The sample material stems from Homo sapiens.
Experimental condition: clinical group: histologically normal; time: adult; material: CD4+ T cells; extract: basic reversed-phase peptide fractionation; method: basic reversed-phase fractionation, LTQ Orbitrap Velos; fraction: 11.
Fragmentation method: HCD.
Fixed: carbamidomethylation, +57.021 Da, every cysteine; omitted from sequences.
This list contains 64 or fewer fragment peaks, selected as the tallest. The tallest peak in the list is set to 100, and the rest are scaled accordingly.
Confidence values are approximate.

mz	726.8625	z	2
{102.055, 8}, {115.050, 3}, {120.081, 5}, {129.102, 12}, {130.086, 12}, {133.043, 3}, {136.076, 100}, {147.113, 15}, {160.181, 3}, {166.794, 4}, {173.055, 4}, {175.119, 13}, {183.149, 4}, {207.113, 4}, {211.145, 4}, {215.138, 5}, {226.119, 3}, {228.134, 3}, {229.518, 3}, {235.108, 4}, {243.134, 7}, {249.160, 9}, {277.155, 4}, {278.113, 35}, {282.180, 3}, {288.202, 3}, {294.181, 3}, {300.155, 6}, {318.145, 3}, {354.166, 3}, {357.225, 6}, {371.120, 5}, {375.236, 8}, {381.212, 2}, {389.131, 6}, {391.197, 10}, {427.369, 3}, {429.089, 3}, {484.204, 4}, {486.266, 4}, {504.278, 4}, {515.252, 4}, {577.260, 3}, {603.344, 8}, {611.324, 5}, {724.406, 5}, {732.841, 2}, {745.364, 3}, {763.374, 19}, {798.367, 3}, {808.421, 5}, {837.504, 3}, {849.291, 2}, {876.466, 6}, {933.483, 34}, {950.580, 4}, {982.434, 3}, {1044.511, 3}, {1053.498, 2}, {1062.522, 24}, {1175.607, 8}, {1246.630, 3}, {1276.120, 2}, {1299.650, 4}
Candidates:
- (carb)-AYLEGLCVESLR (near certain)
Precursor error: +1.8 ppm; Explained intensity: 67%; Bonds covered: 11 of 11
Labelled peaks:
imm Y 136.076
b2 278.113
y8 933.483
y9 1062.522
y6 763.374
y1 175.119
b3 391.197
internal YL-CO 249.160
imm E 102.055
y5 603.344
y3 375.236
y10 1175.607
internal LE 243.134
y7 876.466
y3-H2O 357.225
internal LEG 300.155
internal LE-CO 215.138
y4 504.278
internal YL 277.155
y4-H2O 486.266
y2 288.202
y9-H2O 1044.511
y6-H2O 745.364
b5 577.260
b1 115.050
imm C(cam) 133.043